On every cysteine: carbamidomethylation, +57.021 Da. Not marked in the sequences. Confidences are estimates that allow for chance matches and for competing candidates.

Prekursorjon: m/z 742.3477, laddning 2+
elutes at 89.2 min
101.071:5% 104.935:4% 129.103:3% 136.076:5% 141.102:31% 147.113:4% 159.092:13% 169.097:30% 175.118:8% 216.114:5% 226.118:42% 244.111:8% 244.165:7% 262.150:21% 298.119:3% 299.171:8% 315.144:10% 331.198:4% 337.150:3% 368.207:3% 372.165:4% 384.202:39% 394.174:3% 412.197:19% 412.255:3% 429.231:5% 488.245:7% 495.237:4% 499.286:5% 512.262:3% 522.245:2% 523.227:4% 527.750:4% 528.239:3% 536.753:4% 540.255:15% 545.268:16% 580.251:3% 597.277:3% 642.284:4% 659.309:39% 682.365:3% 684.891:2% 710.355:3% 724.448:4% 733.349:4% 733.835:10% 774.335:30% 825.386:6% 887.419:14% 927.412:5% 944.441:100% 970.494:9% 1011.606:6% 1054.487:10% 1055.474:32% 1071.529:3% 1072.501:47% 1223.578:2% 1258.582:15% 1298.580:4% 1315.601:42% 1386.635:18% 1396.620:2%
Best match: PAGWQGLDNGPESR
Conf.: near certain
Other possibilities: none close
Calculated mass: 1482.6852 Da
Precursor mass error: -2.9 ppm
Share of listed intensity explained: 88%
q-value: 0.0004
What each peak is: 944.441: y9; 1072.501: y10; 1315.601: y12; 226.118: b3; 659.309: y6; 384.202: a4; 1055.474: y10-NH3; 141.102: a2; 774.335: y7; 169.097: b2; 262.150: y2; 412.197: b4; 1386.635: y13; 545.268: y5; 540.255: b5; 1258.582: y11; 887.419: y8; 159.092: immonium W; 733.835: precursor-NH3++; 1054.487: y10-H2O; 315.144: internal-WQ; 175.118: y1; 299.171: internal-QGL; 488.245: y4; 825.386: b8; 101.071: immonium Q; 927.412: y9-NH3; 527.750: y10-H2O++; 1298.580: y12-NH3; 733.349: precursor-H2O++; 372.165: internal-GWQ; 523.227: b5-NH3; 536.753: y10++; 642.284: y6-NH3; 597.277: b6; 512.262: a5; 710.355: b7; 580.251: b6-NH3; 528.239: y5-NH3; 682.365: a7; 522.245: b5-H2O

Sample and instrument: Protease for the digest: trypsin. Method used for fragmentation: HCD.